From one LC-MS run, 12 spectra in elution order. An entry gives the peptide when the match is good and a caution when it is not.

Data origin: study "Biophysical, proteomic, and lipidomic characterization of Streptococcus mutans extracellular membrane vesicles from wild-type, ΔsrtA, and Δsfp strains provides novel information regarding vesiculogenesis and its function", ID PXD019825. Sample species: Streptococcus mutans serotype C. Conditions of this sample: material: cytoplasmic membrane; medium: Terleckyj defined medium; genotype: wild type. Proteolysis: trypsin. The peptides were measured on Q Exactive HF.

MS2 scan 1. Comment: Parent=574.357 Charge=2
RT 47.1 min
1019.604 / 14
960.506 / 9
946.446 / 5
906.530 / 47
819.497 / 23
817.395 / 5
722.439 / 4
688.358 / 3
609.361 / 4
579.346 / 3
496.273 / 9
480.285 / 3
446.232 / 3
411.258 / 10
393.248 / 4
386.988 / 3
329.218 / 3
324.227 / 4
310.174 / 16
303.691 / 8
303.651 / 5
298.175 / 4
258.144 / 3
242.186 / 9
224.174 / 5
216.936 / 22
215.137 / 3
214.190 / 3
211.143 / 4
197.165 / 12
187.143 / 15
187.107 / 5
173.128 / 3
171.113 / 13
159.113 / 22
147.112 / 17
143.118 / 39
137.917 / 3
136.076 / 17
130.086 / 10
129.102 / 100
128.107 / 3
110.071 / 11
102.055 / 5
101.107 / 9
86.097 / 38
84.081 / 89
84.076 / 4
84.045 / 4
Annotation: 84.081 [immonium K-NH3]; 86.097 [immonium L/I]; 101.107 [a1]; 129.102 [y1-H2O]; 130.086 [y1-NH3]; 136.076 [immonium Y]; 147.112 [y1]; 214.190 [a2]; 224.174 [b2-H2O]; 242.186 [b2]; 298.175 [int LSP]; 310.174 [y2]; 324.227 [int PLL]; 329.218 [b3]; 411.258 [b8-NH3²⁺]; 496.273 [y4]; 609.361 [y5]; 722.439 [y6]; 819.497 [y7]; 906.530 [y8]; 1019.604 [y9]
Best hit: KLSPLLSVYK, 0.99
Protein match: Aldehyde-alcohol dehydrogenase (adhE, A0AAX1K2M4) | Organism: Streptococcus mutans

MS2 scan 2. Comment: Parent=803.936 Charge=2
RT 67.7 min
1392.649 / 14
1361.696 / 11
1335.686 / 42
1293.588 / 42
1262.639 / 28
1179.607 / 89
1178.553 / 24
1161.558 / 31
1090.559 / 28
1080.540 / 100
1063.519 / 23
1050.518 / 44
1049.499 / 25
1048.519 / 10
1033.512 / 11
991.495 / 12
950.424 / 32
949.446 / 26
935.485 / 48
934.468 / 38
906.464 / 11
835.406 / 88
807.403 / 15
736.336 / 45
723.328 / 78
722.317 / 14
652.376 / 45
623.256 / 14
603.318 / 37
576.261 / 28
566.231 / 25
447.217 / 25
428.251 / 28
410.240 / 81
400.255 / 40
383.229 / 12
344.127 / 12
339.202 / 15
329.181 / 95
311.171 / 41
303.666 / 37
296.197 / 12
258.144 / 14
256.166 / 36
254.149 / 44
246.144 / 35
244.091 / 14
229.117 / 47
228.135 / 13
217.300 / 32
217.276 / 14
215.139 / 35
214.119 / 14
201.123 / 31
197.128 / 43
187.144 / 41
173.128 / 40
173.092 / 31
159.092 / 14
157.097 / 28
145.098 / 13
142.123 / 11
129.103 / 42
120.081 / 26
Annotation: 145.098 [a2]; 173.092 [b2]; 228.135 [y2-H2O]; 229.117 [y2-NH3]; 246.144 [y2]; 254.149 [b3-H2O]; 256.166 [int VGV]; 258.144 [int TVG]; 311.171 [b4-H2O]; 329.181 [b4]; 400.255 [a5]; 410.240 [b5-H2O]; 428.251 [b5]; 652.376 [y6]; 1063.519 [y10-NH3]; 1080.540 [y10]; 1179.607 [y11]; 1262.639 [b13]; 1335.686 [y13]; 1361.696 [b14]
Best hit: ATVGVVGNEQHGLVNL, 0.99
Protein match: Large ribosomal subunit protein uL2 (rplB, A0AAX1K108) | Organism: Streptococcus mutans

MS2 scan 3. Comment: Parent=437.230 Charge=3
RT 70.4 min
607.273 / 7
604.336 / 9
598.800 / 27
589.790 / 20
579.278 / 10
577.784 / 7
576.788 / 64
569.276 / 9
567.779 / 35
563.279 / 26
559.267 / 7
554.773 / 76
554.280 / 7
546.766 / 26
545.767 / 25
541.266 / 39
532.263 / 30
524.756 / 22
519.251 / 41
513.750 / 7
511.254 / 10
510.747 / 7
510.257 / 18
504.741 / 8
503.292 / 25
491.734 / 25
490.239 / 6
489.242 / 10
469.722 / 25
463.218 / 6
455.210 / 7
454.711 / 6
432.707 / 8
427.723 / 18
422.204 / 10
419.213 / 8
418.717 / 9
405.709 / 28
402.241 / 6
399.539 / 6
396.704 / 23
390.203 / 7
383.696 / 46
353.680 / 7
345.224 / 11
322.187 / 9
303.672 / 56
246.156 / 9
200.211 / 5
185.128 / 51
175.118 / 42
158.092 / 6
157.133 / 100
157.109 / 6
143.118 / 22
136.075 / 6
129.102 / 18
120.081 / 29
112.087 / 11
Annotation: 112.087 [immonium R-NH3]; 157.109 [y1-H2O]; 157.133 [a2]; 158.092 [y1-NH3]; 175.118 [y1]; 185.128 [b2]; 246.156 [y2]; 345.224 [y3]; 503.292 [y5]; 504.741 [y10-H2O²⁺]; 513.750 [y10²⁺]; 554.280 [y11-H2O²⁺]; 554.773 [y11-NH3²⁺]; 563.279 [y11²⁺]; 579.278 [a6]; 589.790 [y12-H2O²⁺]; 598.800 [y12²⁺]; 604.336 [y6]; 607.273 [b6]
Best hit: LAVGDIVTGTVAR plus a calcium ion in place of two protons (+37.947 Da), site not determined, 0.90
Protein match: 30S ribosomal protein S1 (rpsA, A0AAX1K3H4) | Organism: Streptococcus mutans

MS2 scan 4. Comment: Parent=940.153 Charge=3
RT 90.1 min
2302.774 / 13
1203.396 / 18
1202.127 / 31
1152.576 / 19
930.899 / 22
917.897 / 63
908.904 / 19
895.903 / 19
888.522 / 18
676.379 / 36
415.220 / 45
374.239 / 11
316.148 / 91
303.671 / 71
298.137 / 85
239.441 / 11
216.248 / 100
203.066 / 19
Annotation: 203.066 [b2]; 298.137 [b3-H2O]; 316.148 [b3]; 374.239 [y3]; 415.220 [b4]; 888.522 [y8]; 1152.576 [y21²⁺]; 1202.127 [y22²⁺]
Best hit: DSLVVDGC(cam)FVSGKVEHSILSTNVQVK picked at isotope +1, 0.60

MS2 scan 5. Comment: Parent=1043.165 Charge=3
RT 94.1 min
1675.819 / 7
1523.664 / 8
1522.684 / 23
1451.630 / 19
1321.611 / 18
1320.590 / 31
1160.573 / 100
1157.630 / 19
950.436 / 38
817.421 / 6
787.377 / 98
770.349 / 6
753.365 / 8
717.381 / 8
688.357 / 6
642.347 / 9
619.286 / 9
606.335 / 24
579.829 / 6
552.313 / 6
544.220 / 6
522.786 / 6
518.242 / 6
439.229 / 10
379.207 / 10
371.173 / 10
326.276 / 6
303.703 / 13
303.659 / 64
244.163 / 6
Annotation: 244.163 [y2]; 371.173 [int C(cam)PI]; 379.207 [b4]; 439.229 [int INPN]; 518.242 [y4]; 522.786 [b10²⁺]; 544.220 [int PATC(cam)N]; 552.313 [int PNLNI]; 606.335 [b6]; 619.286 [y5]; 753.365 [b14²⁺]; 770.349 [y7-NH3]; 787.377 [y7]; 817.421 [b8]; 950.436 [y8]; 1157.630 [b11]; 1160.573 [y10]; 1320.590 [y11]; 1451.630 [y12]; 1522.684 [y13]; 1675.819 [b16]
Best hit: IGHAINPNLNIGC(cam)MVAMC(cam)PIYPATC(cam)NPK picked at isotope +1, 0.99
Protein match: 6-phospho-beta-glucosidase (IGS65_000735, A0AAX1K2V6) | Organism: Streptococcus mutans

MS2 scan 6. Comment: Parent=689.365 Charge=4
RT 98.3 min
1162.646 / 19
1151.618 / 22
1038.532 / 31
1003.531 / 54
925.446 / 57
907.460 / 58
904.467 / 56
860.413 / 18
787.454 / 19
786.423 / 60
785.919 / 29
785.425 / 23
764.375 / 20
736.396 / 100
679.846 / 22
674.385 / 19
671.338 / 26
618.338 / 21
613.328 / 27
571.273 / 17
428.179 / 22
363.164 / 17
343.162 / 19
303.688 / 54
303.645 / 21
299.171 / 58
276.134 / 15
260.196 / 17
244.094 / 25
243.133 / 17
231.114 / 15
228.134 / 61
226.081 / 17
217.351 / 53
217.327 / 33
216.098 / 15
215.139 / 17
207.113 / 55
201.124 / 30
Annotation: 260.196 [y2]; 299.171 [b3]; 343.162 [int DIN]; 613.328 [b6]; 671.338 [y11-NH3²⁺]; 679.846 [y11²⁺]; 736.396 [y12²⁺]; 785.919 [y13²⁺]; 786.423 [y13²⁺ iso1]; 907.460 [y15²⁺]
Best hit: VAQVNTVDINEVLERQNEIEEAIK picked at isotope +1, 0.90
Protein match: Probable manganese-dependent inorganic pyrophosphatase (ppaC, O68579) | Organism: Streptococcus mutans

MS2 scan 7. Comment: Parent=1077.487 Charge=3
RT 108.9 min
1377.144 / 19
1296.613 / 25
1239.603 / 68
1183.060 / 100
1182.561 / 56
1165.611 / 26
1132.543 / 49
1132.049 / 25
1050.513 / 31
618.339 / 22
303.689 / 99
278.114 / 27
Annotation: 618.339 [y5]; 1050.513 [y18²⁺]; 1132.049 [y19²⁺]; 1132.543 [y19²⁺ iso1]; 1165.611 [y9]; 1182.561 [y20²⁺]; 1183.060 [y20²⁺ iso1]; 1296.613 [y22²⁺]
Best hit: EAYNC(cam)DITYSTNAEIGFDYLRDNMVVR picked at isotope +1, 0.20; EAYNC(cam)DITYSTN(deam)AEIGFDYLRDNMVVR, 0.10; EAYN(deam)C(cam)DITYSTNAEIGFDYLRDNMVVR, 0.05

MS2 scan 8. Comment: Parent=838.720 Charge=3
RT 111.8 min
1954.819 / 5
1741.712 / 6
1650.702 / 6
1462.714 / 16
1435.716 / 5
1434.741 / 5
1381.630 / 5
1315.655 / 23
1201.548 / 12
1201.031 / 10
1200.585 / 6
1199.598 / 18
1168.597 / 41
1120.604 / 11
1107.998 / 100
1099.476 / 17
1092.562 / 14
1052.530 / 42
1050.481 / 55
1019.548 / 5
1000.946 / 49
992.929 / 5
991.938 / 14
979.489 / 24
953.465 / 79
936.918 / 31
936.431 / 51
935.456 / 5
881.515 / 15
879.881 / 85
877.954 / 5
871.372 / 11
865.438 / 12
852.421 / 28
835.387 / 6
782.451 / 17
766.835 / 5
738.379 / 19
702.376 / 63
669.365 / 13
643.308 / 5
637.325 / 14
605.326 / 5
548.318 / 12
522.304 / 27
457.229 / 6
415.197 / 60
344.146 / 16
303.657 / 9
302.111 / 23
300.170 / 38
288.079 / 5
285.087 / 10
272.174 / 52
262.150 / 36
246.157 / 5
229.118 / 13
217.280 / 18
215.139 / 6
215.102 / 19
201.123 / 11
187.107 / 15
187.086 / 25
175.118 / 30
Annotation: 175.118 [y1]; 187.107 [int DV-CO]; 201.123 [int VE-CO]; 215.102 [int DV]; 215.139 [int TL]; 229.118 [int VE]; 262.150 [y2]; 272.174 [a2]; 300.170 [b2]; 302.111 [int WD]; 344.146 [int DVE]; 415.197 [b3]; 457.229 [int DVEI]; 605.326 [y5]; 643.308 [b5]; 702.376 [y6]; 738.379 [b6-H2O]; 766.835 [y12²⁺]; 865.438 [y7]; 871.372 [y14-NH3²⁺]; 879.881 [y14²⁺]; 936.431 [y15²⁺]; 979.489 [y8]; 991.938 [y16-H2O²⁺]; 1000.946 [y16²⁺]; 1050.481 [y17²⁺]; 1092.562 [y9]; 1099.476 [y18-NH3²⁺]; 1107.998 [y18²⁺]; 1201.031 [y19²⁺]; 1381.630 [y11]; 1741.712 [y14-NH3]
Best hit: LWDVEIPEEC(cam)ELNYPTLESR, carrying a sodium ion in place of a proton (+21.982 Da) at an undetermined site, 0.90
Protein match: Alpha-1,4 glucan phosphorylase (IGS65_001035, A0AAX1K3M9) | Organism: Streptococcus mutans

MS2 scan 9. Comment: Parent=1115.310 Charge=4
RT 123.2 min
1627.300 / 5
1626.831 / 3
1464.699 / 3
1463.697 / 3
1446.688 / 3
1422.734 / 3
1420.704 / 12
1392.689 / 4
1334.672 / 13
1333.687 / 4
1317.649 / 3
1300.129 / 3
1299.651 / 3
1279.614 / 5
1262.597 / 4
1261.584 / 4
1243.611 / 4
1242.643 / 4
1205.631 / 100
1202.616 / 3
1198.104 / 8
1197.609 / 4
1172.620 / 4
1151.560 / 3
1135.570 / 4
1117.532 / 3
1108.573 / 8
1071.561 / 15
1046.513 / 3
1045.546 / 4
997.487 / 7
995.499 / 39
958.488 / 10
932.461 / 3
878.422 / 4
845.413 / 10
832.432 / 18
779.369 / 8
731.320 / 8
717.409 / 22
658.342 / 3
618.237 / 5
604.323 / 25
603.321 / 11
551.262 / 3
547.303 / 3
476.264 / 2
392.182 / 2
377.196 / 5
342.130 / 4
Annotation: 342.130 [int PED]; 377.196 [y3]; 392.182 [int IYD]; 476.264 [y4]; 547.303 [y5]; 603.321 [y11²⁺]; 604.323 [y6]; 618.237 [int PEDFE]; 658.342 [y12-H2O²⁺]; 717.409 [y7]; 731.320 [int PEDFEI]; 832.432 [y8]; 845.413 [b7]; 958.488 [b8]; 995.499 [y9]; 1071.561 [b9]; 1108.573 [y10]; 1172.620 [b10]; 1198.104 [b21²⁺]; 1205.631 [y11]; 1333.687 [y12]; 1334.672 [y24²⁺]; 1627.300 [b29²⁺]
Best hit: KVPEDFEIITSN(deam)DSTIALYTRPNMTSISQPIYDLGAVAMR, 0.40; KVPEDFEIITSNDSTIALYTRPN(deam)MTSISQPIYDLGAVAMR, 0.25; KVPEDFEIITSNDSTIALYTRPNMTSISQ(deam)PIYDLGAVAMR, 0.05; KVPEDFEIITSNDSTIALYTR(cit)PNMTSISQPIYDLGAVAMR, 0.05
These differ only in where the modification sits.

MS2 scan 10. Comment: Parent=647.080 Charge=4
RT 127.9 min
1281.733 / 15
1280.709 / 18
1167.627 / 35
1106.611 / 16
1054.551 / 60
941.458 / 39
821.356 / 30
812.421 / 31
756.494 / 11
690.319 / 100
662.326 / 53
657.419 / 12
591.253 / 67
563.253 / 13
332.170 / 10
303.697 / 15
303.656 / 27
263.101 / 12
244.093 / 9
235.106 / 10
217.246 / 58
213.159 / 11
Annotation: 213.159 [int VL]; 244.093 [int GEG]; 563.253 [a5]; 591.253 [b5]; 662.326 [a6]; 690.319 [b6]; 812.421 [y7]; 821.356 [b7]; 941.458 [y8]; 1054.551 [y9]; 1167.627 [y10]; 1280.709 [y11]
Best hit: DRN(deam)GFVMGEGAAVLILESLEHAQK, 0.85
Protein match: 3-oxoacyl-[acyl-carrier-protein] synthase 2 (fabF, A0AAX1K2D4) | Organism: Streptococcus mutans

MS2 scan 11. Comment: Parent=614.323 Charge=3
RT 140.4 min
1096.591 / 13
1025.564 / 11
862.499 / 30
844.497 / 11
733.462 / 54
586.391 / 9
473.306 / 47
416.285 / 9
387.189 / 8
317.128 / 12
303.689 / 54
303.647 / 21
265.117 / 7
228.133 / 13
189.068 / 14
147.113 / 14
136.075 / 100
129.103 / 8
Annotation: 129.103 [y1-H2O]; 136.075 [immonium Y]; 147.113 [y1]; 189.068 [b2]; 228.133 [int LGG]; 317.128 [b3]; 387.189 [int SEVA]; 416.285 [y4]; 473.306 [y5]; 586.391 [y6]; 733.462 [y7]; 862.499 [y8]; 1025.564 [y9]; 1096.591 [y10]
Best hit: GMQLSEVAYQ(deam)FLGGLVK, 0.99
Protein match: Glutamine synthetase (glnA, A0AAX1K149) | Organism: Streptococcus mutans

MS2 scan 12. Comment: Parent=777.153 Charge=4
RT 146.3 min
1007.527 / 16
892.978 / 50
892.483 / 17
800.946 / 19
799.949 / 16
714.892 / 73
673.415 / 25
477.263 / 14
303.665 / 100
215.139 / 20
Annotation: 215.139 [a2]; 673.415 [y6]; 714.892 [y12²⁺]; 799.949 [y14²⁺]; 892.483 [y16²⁺]; 892.978 [y16²⁺ iso1]
Best hit: ELDLFM(ox)ISQEVGQGLPFWLPDGATIRR picked at isotope +1, 0.60